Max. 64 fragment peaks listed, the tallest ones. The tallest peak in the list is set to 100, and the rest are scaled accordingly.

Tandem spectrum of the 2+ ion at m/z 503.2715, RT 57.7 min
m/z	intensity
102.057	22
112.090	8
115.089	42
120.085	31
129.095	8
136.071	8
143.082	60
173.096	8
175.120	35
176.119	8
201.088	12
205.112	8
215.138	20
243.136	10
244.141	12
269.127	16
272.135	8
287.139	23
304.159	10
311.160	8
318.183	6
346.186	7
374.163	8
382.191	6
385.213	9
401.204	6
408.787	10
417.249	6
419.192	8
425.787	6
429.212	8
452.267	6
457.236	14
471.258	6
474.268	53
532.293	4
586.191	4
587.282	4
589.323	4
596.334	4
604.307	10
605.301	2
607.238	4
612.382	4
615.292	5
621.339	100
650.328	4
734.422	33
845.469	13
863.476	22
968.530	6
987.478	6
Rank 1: AAELFGLER
P(correct): 0.99
Mods: none; Chemical formula: C45H72N12O14; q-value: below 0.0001; Protein match: Prephenate dehydratase (pheA, P10341); Organism: Corynebacterium glutamicum
Peaks accounted for:
mz,ion
621.339,y_5
143.082,b_2
474.268,y_4
115.089,a_2
175.120,y_1
734.422,y_6
120.085,imm(F)
287.139,y_2-NH3
102.057,imm(E)
863.476,y_7
457.236,y_4-NH3
845.469,y_7-H2O
201.088,AE internal
604.307,y_5-NH3
243.136,EL internal
304.159,y_2
385.213,b_4
318.183,LFG internal
417.249,y_3

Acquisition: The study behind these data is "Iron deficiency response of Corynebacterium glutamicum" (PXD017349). Sample organism: Corynebacterium glutamicum ATCC 13032. The study examines how the soil bacterium Corynebacterium glutamicum adjusts its proteome to iron limitation during growth in glucose minimal medium. Wild-type cells were grown with regular (36 µM) or low (1 µM) iron in biological triplicates, with technical replicates, and harvested in late exponential phase. They were analysed by shotgun nanoLC-MS/MS and SWATH-MS quantification. Experimental condition: strain: ATCC 13032; genotype: wild type; material: cells; medium: glucose minimal medium; time: late exponential phase; treatment: regular iron; dose: 36 µM iron. Proteins were digested with trypsin. Analysis was carried out on TripleTOF 6600.